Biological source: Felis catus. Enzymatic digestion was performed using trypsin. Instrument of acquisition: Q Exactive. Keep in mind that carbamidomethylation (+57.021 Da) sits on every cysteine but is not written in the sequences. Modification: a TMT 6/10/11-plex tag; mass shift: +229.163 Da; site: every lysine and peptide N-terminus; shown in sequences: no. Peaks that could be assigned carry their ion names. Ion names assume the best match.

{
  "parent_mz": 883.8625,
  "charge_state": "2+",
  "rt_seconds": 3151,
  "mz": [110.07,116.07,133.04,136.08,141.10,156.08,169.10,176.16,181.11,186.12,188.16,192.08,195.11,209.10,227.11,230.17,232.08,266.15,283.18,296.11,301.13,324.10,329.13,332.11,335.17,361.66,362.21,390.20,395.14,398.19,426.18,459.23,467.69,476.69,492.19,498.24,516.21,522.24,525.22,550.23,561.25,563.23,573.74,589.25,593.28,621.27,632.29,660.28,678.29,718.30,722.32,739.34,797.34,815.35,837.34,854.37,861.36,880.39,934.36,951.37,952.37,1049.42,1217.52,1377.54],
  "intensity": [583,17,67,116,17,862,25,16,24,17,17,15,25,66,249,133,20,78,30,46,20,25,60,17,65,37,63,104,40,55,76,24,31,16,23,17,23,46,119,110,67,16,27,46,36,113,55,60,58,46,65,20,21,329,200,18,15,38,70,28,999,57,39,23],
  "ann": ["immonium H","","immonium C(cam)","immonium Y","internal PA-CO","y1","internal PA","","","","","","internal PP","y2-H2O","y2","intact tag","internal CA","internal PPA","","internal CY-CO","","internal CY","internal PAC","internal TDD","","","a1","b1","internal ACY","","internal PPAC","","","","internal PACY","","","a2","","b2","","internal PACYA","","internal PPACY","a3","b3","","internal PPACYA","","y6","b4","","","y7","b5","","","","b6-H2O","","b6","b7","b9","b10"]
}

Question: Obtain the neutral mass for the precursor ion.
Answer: That works out to 1765.710 Da: (m/z − 1.00728) × 2.

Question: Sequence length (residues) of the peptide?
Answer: Number of residues: 13.

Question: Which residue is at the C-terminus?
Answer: That is histidine (H).

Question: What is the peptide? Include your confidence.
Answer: CCATDDPPACYAH
Confidence: 0.99
Not ruled out: none